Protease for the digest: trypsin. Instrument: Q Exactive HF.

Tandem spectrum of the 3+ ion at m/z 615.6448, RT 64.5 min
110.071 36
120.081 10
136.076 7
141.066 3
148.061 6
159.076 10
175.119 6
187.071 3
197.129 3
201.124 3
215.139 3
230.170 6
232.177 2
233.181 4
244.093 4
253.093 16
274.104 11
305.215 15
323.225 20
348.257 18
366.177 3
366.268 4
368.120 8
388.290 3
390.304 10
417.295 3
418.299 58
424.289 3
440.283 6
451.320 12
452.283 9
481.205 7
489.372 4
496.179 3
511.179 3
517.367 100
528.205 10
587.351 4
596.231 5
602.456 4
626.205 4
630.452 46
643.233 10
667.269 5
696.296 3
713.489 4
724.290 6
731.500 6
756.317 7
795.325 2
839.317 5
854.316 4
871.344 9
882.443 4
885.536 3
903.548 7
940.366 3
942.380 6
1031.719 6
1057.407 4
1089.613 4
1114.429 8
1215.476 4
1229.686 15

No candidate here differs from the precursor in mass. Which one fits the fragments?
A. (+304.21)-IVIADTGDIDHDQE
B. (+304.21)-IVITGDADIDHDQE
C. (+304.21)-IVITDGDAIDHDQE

B = (+304.21)-IVITGDADIDHDQE.

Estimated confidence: high, 99%
Peaks accounted for: 148.061 -> y1 | 528.205 -> y4 | 643.233 -> y5 | 756.317 -> y6 | 871.344 -> y7 | 942.380 -> y8 | 1057.407 -> y9 | 1114.429 -> y10 | 1215.476 -> y11 | 418.299 -> b1 | 517.367 -> b2 | 630.452 -> b3 | 731.500 -> b4 | 903.548 -> b6 | 1089.613 -> b8 | 511.179 -> y4-17 | 626.205 -> y5-17 | 854.316 -> y7-17 | 713.489 -> b4-18 | 885.536 -> b6-18 | 390.304 -> a1 | 489.372 -> a2 | 602.456 -> a3 | 141.066 -> internal TG-18 | 159.076 -> internal TG | 187.071 -> internal DA | 197.129 -> internal IT-18 | 215.139 -> internal IT | 244.093 -> internal DQ | 253.093 -> internal DH | 274.104 -> internal TGD | 366.177 -> internal IDH | 368.120 -> internal DHD | 481.205 -> internal DIDH | 496.179 -> internal DHDQ | 110.071 -> imm. H | 305.215 -> whole tag